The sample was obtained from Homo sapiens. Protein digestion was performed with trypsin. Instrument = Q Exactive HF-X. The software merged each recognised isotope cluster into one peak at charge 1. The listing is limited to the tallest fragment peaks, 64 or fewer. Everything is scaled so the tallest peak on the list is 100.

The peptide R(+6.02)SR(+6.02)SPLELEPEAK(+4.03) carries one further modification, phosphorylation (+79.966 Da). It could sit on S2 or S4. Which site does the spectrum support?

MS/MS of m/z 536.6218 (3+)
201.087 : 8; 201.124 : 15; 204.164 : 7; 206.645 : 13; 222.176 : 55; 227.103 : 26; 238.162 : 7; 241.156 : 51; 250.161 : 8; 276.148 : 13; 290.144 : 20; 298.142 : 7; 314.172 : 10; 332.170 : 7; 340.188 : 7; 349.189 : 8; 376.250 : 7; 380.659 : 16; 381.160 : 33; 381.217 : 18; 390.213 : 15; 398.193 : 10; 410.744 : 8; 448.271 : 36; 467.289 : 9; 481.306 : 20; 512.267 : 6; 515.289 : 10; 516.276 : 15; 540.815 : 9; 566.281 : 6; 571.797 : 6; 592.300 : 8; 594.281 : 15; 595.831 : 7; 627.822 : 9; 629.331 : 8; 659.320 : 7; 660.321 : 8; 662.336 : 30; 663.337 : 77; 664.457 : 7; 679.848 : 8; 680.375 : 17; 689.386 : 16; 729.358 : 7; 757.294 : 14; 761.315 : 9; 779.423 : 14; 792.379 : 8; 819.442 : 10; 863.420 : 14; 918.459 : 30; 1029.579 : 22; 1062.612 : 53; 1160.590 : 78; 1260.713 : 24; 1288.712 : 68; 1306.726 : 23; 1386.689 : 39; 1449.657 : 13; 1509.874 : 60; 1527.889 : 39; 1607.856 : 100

Fits S4, not S2: b_3^2 at 206.645, b_2 at 250.161 and y_11^2 at 679.848. The answer is S4, corresponding to R(+6.02)SR(+6.02)S(+79.97)PLELEPEAK(+4.03).

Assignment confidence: 98%
Annotated peaks: internal EA (201.087) | y_2-H2O (204.164) | b_3^2 (206.645) | y_2 (222.176) | internal EP (227.103) | b_4-H3PO4^2 (241.156) | b_2 (250.161) | b_4^2 (290.144) | internal PEA (298.142) | internal PLE (340.188) | b_7-H3PO4^2 (410.744) | y_4 (448.271) | b_8-H3PO4^2 (467.289) | b_4-H3PO4 (481.306) | y_9^2 (515.289) | b_8^2 (516.276) | b_9-H2O^2 (571.797) | b_10^2 (629.331) | y_11^2 (679.848) | b_12-H3PO4^2 (680.375) | b_12^2 (729.358) | y_7 (819.442) | b_7 (918.459) | y_9 (1029.579) | b_9-H3PO4 (1062.612) | b_9 (1160.590) | y_11-H3PO4 (1260.713) | b_11-H3PO4 (1288.712) | b_11 (1386.689) | precursor (1607.856)